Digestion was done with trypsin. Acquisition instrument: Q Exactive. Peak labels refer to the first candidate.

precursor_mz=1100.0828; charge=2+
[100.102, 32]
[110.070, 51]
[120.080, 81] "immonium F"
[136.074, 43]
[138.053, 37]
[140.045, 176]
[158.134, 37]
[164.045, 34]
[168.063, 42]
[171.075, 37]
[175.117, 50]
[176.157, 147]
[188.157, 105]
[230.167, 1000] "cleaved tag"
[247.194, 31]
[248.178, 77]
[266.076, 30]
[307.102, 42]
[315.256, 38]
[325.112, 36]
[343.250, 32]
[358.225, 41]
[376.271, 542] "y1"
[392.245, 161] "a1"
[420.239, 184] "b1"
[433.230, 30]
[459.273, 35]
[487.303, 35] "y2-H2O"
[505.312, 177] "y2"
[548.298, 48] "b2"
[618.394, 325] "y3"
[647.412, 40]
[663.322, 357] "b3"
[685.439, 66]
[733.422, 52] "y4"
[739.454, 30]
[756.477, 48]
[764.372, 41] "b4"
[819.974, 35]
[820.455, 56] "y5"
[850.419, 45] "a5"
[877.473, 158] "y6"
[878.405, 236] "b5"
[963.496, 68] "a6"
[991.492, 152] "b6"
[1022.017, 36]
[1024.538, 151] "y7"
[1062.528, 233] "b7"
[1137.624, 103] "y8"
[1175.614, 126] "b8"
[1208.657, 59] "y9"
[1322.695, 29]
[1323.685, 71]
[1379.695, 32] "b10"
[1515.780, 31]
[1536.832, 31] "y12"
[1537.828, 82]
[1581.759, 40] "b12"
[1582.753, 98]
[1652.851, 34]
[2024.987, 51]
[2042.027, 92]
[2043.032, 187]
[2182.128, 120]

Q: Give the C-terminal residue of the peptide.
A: Residue: lysine (K).

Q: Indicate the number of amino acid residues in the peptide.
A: Number of residues: 15.

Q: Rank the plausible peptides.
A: (+229.16)-W(+3.99)QDTNLALFGSDIEK(+229.16) - very likely, 90%

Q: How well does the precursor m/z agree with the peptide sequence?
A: The mass error is -5.2 ppm, as the calculated m/z is 1100.0885.

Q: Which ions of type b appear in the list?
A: b1, b2, b3, b4, b5, b6, b7, b8, b10 and b12.

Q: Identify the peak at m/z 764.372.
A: The peak at m/z 764.372 is the ion b4, which here means the first 4 residues (WQDT), charge 1+.